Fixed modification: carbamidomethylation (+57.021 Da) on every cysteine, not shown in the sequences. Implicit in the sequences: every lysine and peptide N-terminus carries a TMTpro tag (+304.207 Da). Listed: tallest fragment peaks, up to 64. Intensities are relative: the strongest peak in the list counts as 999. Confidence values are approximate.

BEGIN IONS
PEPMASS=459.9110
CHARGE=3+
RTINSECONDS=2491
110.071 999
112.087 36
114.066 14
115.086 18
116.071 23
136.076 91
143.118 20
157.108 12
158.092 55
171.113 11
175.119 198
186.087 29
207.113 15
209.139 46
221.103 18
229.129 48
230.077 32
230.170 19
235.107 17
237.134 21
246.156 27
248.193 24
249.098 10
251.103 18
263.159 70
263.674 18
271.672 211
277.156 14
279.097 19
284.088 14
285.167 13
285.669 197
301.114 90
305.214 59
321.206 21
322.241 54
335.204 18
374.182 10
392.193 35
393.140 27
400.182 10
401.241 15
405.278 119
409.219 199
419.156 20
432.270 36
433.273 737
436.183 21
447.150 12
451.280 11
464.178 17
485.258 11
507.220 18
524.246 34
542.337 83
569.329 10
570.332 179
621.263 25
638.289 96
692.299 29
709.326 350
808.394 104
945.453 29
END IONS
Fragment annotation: 175.119: y1, 246.156: y2, 409.219: y3, 524.246: y4, 638.289: y5, 709.326: y6, 808.394: y7, 945.453: y8, 433.273: b1, 570.332: b2, 285.669: b2 2+, 335.204: b3 2+, 485.258: b6 2+, 157.108: y1-H2O, 158.092: y1-NH3, 229.129: y2-NH3, 392.193: y3-NH3, 507.220: y4-NH3, 621.263: y5-NH3, 692.299: y6-NH3, 277.156: b2-NH3 2+, 405.278: a1, 542.337: a2, 143.118: internal VA-CO, 171.113: internal VA, 186.087: internal AN, 207.113: internal YA-CO, 209.139: internal HV-CO, 230.077: internal ND, 235.107: internal YA, 237.134: internal HV, 251.103: internal DY-CO, 279.097: internal DY, 301.114: internal AND, 393.140: internal NDY, 400.182: internal VAND, 464.178: internal ANDY, 110.071: immonium H, 112.087: immonium R-NH3, 136.076: immonium Y, 305.214: whole tag
Peptide candidates:
- QHVANDYAR [0.99]
Molecular formula: C53[13C]7H93N17[15N]2O18; Calculated monoisotopic mass: 1376.7122 Da; Precursor mass error: -0.7 ppm; Intensity explained: 86%; Bond coverage: 8 of 8; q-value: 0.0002; Organism: Homo sapiens; Order taken from the database: none

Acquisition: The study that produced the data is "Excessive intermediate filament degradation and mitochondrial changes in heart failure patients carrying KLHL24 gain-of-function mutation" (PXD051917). The sample originates from Homo sapiens. Proteolysis was carried out with trypsin. Mass spectrometer: Orbitrap Exploris 480. Fragmentation method: HCD.